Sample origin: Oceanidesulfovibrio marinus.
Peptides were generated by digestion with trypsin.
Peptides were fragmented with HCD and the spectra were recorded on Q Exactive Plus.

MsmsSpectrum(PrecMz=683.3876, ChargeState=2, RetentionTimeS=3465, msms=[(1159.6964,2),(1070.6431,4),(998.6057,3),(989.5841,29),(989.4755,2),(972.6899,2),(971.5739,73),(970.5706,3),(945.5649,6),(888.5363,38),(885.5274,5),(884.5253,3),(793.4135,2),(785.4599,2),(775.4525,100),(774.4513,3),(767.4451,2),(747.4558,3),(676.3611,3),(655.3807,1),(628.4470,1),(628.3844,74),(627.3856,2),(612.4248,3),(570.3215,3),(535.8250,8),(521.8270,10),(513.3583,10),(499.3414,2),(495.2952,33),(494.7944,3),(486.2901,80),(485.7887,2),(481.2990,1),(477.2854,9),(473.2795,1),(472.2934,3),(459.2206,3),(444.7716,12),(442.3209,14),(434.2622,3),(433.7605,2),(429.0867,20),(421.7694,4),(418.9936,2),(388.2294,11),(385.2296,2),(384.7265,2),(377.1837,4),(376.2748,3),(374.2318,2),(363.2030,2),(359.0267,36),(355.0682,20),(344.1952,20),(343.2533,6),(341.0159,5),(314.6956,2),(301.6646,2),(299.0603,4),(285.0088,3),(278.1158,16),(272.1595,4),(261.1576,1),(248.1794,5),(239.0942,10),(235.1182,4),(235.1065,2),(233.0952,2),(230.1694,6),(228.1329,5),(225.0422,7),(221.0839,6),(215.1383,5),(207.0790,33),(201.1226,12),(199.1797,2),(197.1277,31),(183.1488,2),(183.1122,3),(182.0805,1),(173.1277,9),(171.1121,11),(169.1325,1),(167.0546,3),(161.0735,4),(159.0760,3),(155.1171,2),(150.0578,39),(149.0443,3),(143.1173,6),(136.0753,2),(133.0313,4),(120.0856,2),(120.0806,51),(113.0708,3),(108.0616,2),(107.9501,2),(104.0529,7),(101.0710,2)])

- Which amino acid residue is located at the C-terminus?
  It is methionine (M).

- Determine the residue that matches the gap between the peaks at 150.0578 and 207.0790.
  Peak-to-peak difference 57.0212; matches glycine (G), residue mass 57.0215.

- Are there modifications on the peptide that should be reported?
  Reportable modification: yes; a TMT 6/10/11-plex tag on the N-terminus.

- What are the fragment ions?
  y1: 150.0578
y2: 207.0790
y3: 278.1158
y4: 377.1837
b1: 343.2533
b2: 442.3209
b3: 513.3583
b4: 628.3844
b5: 775.4525
b6: 888.5363
b7: 989.5841
b9: 1159.6964
b7-H2O: 971.5739
b8-H2O: 1070.6431
a5: 747.4558
internal VA-CO: 143.1173
internal VA: 171.1121
internal TV-CO: 173.1277
internal TV-H2O: 183.1122
internal LT-H2O: 197.1277
internal TV: 201.1226
internal LT: 215.1383
internal VAG: 228.1329
internal FL: 261.1576
internal TVA: 272.1595
immonium M: 104.0529
immonium F: 120.0806
tag ion: 230.1694

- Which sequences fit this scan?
  [+229.1629]-LVADFLTVAGM [0.99]

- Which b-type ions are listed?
  b1, b2, b3, b4, b5, b6, b7 and b9.